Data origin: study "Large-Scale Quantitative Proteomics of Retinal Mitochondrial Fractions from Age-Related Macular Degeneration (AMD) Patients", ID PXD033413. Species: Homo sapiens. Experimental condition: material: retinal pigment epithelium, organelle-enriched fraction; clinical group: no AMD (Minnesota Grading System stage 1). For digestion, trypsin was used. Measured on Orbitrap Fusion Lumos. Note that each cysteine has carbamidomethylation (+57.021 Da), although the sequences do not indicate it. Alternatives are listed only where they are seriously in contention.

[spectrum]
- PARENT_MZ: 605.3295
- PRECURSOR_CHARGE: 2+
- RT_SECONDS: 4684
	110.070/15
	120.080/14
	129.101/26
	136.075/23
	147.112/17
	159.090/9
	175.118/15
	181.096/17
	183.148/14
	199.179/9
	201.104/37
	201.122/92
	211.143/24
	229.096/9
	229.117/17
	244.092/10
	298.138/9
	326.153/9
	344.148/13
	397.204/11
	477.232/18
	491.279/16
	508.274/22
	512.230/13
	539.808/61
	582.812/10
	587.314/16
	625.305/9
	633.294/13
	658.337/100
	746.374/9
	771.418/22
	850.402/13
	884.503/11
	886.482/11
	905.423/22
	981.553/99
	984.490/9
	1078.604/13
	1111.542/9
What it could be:
1. MPPLIPAEVDK [high]
Modified residues: none; Elemental formula: C55H92N12O16S; Precursor mass error: -2.5 ppm; Intensity explained: 68%; Cleavages seen: 6 of 10; Organism: Homo sapiens
Annotated peaks:
mz,ion
129.10,y1-H2O
147.11,y1
183.15,internal PL-CO
201.10,a2
201.12,internal EV-CO
211.14,internal PL
229.10,b2
229.12,internal EV
298.14,internal PAE
326.15,b3
397.20,internal PAEV
491.28,y9(2+)
512.23,internal PAEVD
539.81,y10(2+)
658.34,y6
771.42,y7
884.50,y8
981.55,y9
1078.60,y10